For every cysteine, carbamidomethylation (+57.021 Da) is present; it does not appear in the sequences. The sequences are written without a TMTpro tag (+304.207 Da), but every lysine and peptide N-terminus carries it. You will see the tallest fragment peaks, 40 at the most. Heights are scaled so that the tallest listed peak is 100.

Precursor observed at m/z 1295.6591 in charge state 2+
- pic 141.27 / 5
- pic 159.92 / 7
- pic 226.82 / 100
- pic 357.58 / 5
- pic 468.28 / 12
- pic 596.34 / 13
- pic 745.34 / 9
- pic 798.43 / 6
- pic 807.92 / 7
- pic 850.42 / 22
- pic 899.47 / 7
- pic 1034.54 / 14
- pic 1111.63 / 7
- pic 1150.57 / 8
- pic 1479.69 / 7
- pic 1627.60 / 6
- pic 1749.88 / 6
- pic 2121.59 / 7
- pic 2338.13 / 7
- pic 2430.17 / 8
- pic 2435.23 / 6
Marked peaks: y8 850.42, y10 +AI 1034.54, y14 1479.69, b1 +Y 468.28, b2 +Q 596.34, b4 +TT 798.43, b5 +T 899.47, b7 +IV 1111.63
Proposed peptides: {"YQTTTIVNTDDAIPGSGMFVR": 0.90}
Modifications: only the fixed ones
Chemical formula: C107[13C]7H181N27[15N]2O37S
Theoretical neutral mass: 2589.3069 Da
Precursor mass error: -1.3 ppm
Share of listed intensity explained: 33%
Backbone bonds with an ion: 7 of 20
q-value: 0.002

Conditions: Proteolysis was carried out with trypsin. Acquisition was done on Orbitrap Fusion Lumos.